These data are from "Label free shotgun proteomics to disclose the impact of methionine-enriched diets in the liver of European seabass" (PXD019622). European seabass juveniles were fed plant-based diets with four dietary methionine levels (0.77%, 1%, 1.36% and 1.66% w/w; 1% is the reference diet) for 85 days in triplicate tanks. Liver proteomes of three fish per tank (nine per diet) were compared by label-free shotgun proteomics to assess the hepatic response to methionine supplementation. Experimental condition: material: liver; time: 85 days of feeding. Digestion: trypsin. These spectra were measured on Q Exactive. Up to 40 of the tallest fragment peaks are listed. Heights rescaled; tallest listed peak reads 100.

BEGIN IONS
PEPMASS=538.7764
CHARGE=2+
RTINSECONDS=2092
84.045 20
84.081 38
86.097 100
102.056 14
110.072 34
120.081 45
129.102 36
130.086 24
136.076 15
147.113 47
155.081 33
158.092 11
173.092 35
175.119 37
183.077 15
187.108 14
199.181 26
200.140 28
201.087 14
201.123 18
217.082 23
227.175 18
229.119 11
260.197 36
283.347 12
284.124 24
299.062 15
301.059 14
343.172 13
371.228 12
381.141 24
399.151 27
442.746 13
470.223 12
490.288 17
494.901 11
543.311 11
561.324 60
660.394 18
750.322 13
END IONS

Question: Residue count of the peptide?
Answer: Residues: 10.

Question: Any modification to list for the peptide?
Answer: No, none.

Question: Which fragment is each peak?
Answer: {"84.045": "E-18 immonium", "84.081": "K-17 immonium", "86.097": "L/I immonium", "102.056": "a1", "129.102": "y1-18", "130.086": "y1-17", "147.113": "y1", "173.092": "a2", "183.077": "b2-18", "201.087": "b2", "217.082": "int. TD", "260.197": "y2", "284.124": "b3-18", "371.228": "y3-18", "399.151": "b4-18", "490.288": "y4", "543.311": "y5-18", "561.324": "y5", "660.394": "y6"}

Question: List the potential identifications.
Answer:
* EATDVATEIK [0.99]